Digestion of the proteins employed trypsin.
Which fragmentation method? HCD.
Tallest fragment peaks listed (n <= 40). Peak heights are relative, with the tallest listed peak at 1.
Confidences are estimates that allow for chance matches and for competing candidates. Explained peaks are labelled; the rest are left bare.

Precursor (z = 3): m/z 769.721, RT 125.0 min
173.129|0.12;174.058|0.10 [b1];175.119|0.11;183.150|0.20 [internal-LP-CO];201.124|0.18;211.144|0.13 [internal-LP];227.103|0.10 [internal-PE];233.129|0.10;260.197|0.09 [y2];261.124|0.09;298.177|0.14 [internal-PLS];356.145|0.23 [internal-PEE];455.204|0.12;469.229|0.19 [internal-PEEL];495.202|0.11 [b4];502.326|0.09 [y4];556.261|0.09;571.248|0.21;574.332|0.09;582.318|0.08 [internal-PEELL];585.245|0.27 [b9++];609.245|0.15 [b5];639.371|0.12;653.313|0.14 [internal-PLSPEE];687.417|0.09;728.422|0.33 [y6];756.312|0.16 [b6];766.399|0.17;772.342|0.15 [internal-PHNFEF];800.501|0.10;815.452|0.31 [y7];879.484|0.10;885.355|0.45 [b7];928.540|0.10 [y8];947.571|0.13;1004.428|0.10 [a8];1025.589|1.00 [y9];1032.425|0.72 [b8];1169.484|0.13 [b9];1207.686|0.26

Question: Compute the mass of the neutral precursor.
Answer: 2306.141 Da, from (m/z − 1.00728) × 3.

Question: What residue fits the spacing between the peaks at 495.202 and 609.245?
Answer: The two peaks differ by 114.043; this matches asparagine (N), residue mass 114.043.

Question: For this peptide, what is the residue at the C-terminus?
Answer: That is lysine (K).

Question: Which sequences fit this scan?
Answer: [Acetyl]-MSPHNFEFHLPLSPEELLK [99%]
Another precursor seems to contribute: SLMPYFLLTQAVR, charge 2, m/z 769.93; its peaks: y1 = 175.12 | b2 = 201.12 | y5 = 574.33 | y6 = 687.42 | y7 = 800.50 | y8 = 947.57 | y10 = 1207.69